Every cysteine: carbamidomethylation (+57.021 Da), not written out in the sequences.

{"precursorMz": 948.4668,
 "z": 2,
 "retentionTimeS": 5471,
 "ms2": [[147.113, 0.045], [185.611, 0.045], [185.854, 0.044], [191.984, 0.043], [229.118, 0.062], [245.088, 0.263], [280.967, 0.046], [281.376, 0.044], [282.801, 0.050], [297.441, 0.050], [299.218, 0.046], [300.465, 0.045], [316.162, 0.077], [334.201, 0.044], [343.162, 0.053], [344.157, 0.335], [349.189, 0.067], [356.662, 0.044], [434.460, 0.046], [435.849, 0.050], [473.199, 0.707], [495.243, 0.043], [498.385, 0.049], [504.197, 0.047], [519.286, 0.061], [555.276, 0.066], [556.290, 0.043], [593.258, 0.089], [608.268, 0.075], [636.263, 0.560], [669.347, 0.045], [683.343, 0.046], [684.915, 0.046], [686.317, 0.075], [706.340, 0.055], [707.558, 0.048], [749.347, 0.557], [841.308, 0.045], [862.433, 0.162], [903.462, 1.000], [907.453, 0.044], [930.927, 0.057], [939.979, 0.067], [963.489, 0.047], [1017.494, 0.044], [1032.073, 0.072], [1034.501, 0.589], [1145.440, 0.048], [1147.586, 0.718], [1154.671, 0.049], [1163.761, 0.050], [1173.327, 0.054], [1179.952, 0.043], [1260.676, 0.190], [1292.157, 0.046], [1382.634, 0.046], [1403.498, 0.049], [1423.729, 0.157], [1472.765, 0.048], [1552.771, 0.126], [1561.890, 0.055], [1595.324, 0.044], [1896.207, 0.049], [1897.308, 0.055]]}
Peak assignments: 147.113: y1 +K | 349.189: y3 +MA | 903.462: y8 | 1034.501: y9 +M | 1147.586: y10 +I | 1260.676: y11 +I | 1423.729: y12 +Y | 1552.771: y13 +E | 245.088: b3 +[+43.0058]-SGG | 344.157: b4 +V | 473.199: b5 +E | 636.263: b6 +Y | 749.347: b7 +I | 862.433: b8 +I | 316.162: a4 | 608.268: a6 | 229.118: int(VE) | 343.162: int(GGVE) | 519.286: int(EYII) | 555.276: int(PESQI) | 686.317: int(PESQIM)
Top hit: [+43.0058]-SGGVEYIIMPESQIMAK 0.90
Modified residues: carbamylation on the N-terminus
Theoretical neutral mass: 1894.9169 Da
Mass error: +1.1 ppm
Intensity explained: 74%
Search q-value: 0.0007
Measured neutral mass: 1894.919 Da
Order not fixed by the main ion series: S1-G3, P10-I14, M15-A16

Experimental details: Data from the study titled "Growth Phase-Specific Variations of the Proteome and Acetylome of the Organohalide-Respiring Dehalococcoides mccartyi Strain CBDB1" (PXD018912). The material is from Dehalococcoides mccartyi CBDB1. Urea lysis with freeze/thaw and sonication, DTT/IAA, trypsin digestion, C18 desalting; acetyl-lysine peptides enriched with PTMScan antibody beads; nanoLC C18 100 min gradient, Orbitrap Fusion or Q Exactive HF, HCD data-dependent acquisition. Conditions of this sample: strain: CBDB1; material: cells; medium: carbonate-buffered synthetic medium with acetate, hydrogen and 1,2,3-trichlorobenzene. Protease used: trypsin.